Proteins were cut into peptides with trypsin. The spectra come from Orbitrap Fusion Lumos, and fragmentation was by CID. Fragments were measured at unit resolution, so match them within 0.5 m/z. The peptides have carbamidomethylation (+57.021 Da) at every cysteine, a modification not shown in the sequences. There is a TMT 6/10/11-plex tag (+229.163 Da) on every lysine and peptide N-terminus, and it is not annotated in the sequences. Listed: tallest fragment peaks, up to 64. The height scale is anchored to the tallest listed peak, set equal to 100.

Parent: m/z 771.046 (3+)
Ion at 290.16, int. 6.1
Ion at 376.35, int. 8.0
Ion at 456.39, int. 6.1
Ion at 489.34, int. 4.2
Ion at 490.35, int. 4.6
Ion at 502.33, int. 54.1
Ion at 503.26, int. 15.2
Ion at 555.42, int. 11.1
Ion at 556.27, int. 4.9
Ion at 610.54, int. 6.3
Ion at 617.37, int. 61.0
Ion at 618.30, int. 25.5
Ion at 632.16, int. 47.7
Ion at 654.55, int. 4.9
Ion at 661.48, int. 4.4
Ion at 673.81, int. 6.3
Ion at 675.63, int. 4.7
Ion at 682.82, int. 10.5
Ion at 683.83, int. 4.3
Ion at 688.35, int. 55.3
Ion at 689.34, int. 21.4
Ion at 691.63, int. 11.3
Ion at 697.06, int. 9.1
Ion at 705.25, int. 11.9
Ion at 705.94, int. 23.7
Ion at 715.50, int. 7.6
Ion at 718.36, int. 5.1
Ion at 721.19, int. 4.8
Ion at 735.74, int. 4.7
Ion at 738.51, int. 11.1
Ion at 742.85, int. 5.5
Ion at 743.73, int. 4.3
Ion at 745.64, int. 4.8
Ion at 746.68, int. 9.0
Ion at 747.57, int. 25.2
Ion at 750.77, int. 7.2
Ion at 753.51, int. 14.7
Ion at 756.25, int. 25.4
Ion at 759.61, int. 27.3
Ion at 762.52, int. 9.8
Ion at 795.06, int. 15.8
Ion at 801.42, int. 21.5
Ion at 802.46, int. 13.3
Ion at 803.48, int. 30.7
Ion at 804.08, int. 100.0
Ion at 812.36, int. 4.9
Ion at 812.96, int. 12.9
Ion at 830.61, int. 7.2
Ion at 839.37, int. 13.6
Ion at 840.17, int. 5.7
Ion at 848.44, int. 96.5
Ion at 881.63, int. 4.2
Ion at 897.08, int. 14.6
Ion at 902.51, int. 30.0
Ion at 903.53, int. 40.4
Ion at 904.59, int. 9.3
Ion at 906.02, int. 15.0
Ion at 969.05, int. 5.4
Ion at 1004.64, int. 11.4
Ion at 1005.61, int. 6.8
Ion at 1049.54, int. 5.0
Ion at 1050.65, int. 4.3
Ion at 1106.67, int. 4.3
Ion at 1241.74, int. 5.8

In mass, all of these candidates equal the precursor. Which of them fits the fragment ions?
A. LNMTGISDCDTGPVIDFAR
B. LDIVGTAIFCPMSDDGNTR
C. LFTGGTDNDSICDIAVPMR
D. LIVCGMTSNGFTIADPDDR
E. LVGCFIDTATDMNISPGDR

Answer D: LIVCGMTSNGFTIADPDDR.

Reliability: 99%
Peak labels: 290.16: y2, 456.39: b2, 502.33: y4, 503.26: y4 M+1, 555.42: b3, 556.27: b3 M+1, 617.37: y5, 618.30: y5 M+1, 632.16: b10 2+, 654.55: y12 2+, 688.35: y6, 689.34: y6 M+1, 705.25: y13 2+ or b11 2+, 715.50: b4, 756.25: b12 2+, 801.42: y7, 802.46: y7 M+1, 803.48: b13-H2O 2+, 848.44: b14 2+, 902.51: y8, 903.53: b6, 904.59: b6 M+1, 1004.64: b7, 1005.61: b7 M+1, 1049.54: y9, 1106.67: y10